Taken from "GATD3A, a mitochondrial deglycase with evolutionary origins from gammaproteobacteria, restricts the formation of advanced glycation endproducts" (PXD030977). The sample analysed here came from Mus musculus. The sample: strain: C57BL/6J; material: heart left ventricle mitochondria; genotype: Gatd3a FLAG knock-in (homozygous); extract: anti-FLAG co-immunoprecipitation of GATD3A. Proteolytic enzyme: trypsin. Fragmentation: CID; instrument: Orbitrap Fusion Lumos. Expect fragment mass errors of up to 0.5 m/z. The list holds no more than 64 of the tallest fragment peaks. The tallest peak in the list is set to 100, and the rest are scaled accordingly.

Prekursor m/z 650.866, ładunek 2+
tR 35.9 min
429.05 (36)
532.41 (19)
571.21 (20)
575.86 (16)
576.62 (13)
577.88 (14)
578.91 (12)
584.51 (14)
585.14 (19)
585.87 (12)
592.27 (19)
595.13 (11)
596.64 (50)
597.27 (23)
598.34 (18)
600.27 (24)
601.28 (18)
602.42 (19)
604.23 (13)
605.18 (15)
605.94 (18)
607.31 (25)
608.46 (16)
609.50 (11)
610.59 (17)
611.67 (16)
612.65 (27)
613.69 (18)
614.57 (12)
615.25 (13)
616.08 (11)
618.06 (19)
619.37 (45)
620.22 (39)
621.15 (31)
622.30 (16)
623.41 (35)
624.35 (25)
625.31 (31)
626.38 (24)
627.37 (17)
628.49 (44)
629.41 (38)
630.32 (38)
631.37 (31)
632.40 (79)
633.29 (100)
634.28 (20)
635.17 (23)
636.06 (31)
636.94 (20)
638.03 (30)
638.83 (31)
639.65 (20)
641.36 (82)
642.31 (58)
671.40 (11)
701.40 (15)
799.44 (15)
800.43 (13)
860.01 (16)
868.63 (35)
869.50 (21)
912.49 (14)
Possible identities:
1. GKITSLAQLNAAN (35%)
Explained peaks: 600.27 = b6, 630.32 = y6, 671.40 = b7, 701.40 = y7, 799.44 = b8, 912.49 = b9